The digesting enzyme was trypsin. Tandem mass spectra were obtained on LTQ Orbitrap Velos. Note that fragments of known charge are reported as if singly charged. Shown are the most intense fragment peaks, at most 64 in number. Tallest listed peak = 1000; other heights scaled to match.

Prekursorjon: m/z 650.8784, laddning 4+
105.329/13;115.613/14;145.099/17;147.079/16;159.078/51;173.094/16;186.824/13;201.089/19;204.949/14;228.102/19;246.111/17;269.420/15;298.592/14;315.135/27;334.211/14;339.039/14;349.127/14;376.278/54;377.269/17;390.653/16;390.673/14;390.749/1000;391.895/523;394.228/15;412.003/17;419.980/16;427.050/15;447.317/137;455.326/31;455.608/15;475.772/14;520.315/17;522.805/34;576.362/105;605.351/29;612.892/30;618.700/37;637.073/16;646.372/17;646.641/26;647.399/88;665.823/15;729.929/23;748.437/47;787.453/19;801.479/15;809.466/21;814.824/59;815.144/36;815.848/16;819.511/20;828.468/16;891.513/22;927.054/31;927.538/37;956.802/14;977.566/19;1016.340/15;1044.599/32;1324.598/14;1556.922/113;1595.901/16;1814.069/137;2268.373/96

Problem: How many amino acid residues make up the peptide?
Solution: Length: 19 residues.

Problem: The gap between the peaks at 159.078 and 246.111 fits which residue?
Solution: The spacing of 87.033 matches serine (S), whose residue mass is 87.032.

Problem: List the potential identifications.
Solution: SASSPK[TMT6plex]PDTK[TMT6plex]VPQATAEAK[TMT6plex] - near certain

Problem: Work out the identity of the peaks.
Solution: 159.078 = b2, 228.102 = b3-H2O, 246.111 = b3, 315.135 = b4-H2O, 376.278 = y1, 394.228 = b6++, 447.317 = y2, 522.805 = y8++, 576.362 = y3, 605.351 = y13+++, 646.372 = parent-H2O++++, 647.399 = y4, 748.437 = y5, 787.453 = b6, 801.479 = y11++, 814.824 = y17+++, 891.513 = b13++, 927.054 = b14++, 977.566 = b15++, 1044.599 = y8, 1556.922 = b11, 1814.069 = y13, 2268.373 = y15

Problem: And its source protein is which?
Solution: Cell cycle exit and neuronal differentiation protein 1 (Cend1, Q9JKC6), residues 7 to 25.